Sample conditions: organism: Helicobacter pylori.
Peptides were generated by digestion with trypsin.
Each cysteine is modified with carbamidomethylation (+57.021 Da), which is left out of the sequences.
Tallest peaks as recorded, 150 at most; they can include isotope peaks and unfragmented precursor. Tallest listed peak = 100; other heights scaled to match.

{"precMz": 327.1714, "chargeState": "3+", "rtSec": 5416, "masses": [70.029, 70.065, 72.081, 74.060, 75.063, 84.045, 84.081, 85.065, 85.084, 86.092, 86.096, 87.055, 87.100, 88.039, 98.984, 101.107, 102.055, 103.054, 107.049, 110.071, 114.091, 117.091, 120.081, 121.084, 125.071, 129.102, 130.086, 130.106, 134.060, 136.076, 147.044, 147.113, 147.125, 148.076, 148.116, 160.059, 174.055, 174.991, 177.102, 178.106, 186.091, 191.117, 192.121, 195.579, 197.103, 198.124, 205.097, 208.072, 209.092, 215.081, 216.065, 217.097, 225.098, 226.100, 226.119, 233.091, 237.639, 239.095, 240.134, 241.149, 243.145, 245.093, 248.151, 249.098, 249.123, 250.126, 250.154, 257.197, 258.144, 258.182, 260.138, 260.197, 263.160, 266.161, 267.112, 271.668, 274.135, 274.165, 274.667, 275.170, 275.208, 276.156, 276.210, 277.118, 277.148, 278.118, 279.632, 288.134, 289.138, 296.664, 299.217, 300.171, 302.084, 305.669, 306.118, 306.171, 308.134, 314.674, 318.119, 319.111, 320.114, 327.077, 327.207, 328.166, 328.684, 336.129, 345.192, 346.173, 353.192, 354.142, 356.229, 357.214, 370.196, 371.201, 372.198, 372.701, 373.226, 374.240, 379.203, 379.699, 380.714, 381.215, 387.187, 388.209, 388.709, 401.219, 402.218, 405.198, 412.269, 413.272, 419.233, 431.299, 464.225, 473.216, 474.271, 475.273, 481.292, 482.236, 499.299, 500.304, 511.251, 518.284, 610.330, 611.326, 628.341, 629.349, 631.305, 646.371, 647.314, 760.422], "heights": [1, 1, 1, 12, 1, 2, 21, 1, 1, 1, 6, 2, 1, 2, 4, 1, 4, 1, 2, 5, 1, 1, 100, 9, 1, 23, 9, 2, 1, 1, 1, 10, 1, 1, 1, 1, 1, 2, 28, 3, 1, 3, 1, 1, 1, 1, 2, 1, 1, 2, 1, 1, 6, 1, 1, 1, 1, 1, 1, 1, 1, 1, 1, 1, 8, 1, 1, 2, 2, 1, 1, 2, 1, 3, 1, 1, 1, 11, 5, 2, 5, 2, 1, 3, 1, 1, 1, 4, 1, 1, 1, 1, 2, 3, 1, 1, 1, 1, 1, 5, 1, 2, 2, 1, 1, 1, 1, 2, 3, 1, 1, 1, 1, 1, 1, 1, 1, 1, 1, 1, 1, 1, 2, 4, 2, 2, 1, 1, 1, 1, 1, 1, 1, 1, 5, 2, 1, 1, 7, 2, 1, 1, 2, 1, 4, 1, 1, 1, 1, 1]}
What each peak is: [(147.113, "y(1) +K"), (74.060, "y(1)(2+)"), (275.208, "y(2) +K"), (412.269, "y(3) +H"), (499.299, "y(4) +S"), (250.154, "y(4)(2+)"), (628.341, "y(5) +E"), (314.674, "y(5)(2+)"), (388.209, "y(6)(2+) +F"), (205.097, "b(2) +GF"), (129.102, "y(1)-H2O"), (130.086, "y(1)-NH3"), (257.197, "y(2)-H2O"), (258.182, "y(2)-NH3"), (198.124, "y(3)-NH3(2+)"), (481.292, "y(4)-H2O"), (241.149, "y(4)-H2O(2+)"), (610.330, "y(5)-H2O"), (305.669, "y(5)-H2O(2+)"), (379.203, "y(6)-H2O(2+)"), (379.699, "y(6)-NH3(2+)"), (177.102, "a(2)"), (197.103, "int. SH-CO"), (225.098, "int. SH"), (249.123, "int. FE-CO"), (266.161, "int. HK"), (277.118, "int. FE"), (336.129, "int. ESH-H2O"), (353.192, "int. SHK"), (354.142, "int. ESH"), (482.236, "int. ESHK"), (84.045, "imm. E-H2O"), (84.081, "imm. K-NH3"), (101.107, "imm. K"), (102.055, "imm. E"), (110.071, "imm. H"), (120.081, "imm. F"), (85.084, "imm. K-NH3 isotope"), (121.084, "imm. F isotope"), (130.106, "y(1)-H2O isotope"), (148.116, "y(1) isotope"), (178.106, "a(2) isotope"), (226.100, "int. SH isotope"), (250.126, "int. FE-CO isotope"), (276.210, "y(2) isotope"), (306.171, "y(5)-H2O(2+) isotope"), (388.709, "y(6)(2+) isotope"), (413.272, "y(3) isotope"), (500.304, "y(4) isotope"), (629.349, "y(5) isotope")]
Best match: GFFESHKK
Match confidence: 99%
Modifications: none | Monoisotopic mass: 978.4923 Da | Precursor mass error: +0.1 ppm | Explained intensity: 72% | Cleavages seen: 6 of 7 | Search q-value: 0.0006 | Order taken from the database: G1-F2